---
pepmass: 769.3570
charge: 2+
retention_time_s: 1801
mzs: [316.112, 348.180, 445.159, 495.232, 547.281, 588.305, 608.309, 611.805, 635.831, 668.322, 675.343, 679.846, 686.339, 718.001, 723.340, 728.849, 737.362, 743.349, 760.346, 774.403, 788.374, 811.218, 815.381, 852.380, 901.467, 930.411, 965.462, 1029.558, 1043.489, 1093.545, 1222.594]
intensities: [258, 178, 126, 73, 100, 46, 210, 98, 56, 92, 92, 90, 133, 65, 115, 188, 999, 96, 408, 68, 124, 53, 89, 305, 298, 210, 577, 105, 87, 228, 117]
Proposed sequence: DAEEKLEDLM(ox)SNK
Assignment confidence: 0.99
Alternative assignments: nothing close
Elemental formula: C62H104N16O27S | Precursor mass error: +1.1 ppm | Residues whose order the peaks leave open: D1-E3, M10-K13
Fragment annotation:
m/z 495.232: y4
m/z 608.309: y5 +L
m/z 723.340: y6 +D
m/z 852.380: y7 +E
m/z 965.462: y8 +L
m/z 1093.545: y9 +K
m/z 547.281: y9++
m/z 1222.594: y10 +E
m/z 611.805: y10++
m/z 316.112: b3 +DAE
m/z 445.159: b4 +E
m/z 686.339: b6 +KL
m/z 815.381: b7 +E
m/z 930.411: b8 +D
m/z 1043.489: b9 +L
m/z 901.467: y8-CH4SO
m/z 1029.558: y9-CH4SO
m/z 668.322: b6-H2O
m/z 737.362: precursor-CH4SO++
m/z 760.346: precursor-H2O++

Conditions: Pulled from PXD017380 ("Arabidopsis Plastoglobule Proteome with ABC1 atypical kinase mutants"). The sample analysed here came from Arabidopsis thaliana. The sample: strain: Col-0; time: 2.5 weeks growth; medium: soil, 16 hour photoperiod. Protease for the digest: trypsin. The experiment used Q Exactive as its mass spectrometer.